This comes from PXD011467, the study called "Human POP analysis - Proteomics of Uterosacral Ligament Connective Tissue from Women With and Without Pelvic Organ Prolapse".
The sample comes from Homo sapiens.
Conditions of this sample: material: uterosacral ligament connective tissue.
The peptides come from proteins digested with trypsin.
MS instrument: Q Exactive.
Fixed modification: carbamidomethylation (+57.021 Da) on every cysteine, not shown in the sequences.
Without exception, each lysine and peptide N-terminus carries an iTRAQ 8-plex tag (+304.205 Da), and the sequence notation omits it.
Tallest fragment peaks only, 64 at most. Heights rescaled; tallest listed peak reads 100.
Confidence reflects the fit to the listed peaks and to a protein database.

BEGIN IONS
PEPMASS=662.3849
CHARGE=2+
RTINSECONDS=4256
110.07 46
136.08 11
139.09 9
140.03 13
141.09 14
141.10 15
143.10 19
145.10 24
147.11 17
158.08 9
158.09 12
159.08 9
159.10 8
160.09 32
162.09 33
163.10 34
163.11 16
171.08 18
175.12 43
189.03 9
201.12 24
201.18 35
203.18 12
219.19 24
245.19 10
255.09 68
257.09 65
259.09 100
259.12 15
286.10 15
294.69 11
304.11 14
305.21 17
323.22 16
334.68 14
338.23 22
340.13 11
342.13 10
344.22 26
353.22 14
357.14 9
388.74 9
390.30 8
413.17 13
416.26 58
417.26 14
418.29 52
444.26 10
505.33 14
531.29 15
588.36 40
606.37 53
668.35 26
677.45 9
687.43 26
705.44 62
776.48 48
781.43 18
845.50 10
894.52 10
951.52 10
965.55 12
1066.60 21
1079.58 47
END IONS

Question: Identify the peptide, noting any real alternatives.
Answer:
1. LSTVASTDIL (99%)

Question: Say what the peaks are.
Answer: 245.19 y2, 286.10 int. STD-H2O, 304.11 int. STD, 305.21 tag ion, 390.30 a1, 418.29 b1, 505.33 b2, 588.36 b3-H2O, 606.37 b3, 677.45 a4, 687.43 b4-H2O, 705.44 b4, 776.48 b5, 845.50 b6-H2O, 1079.58 b8

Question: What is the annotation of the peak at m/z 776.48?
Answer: m/z 776.48 is identified as b5, representing the first 5 residues (LSTVA), charge 1+.

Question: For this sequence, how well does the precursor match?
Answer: The calculated m/z equals 662.3873; accordingly, the error equals -3.6 ppm.

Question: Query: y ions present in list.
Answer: y2.

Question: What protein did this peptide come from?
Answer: AP-2 complex subunit alpha-2 (AP2A2, O94973), residues 585 to 594.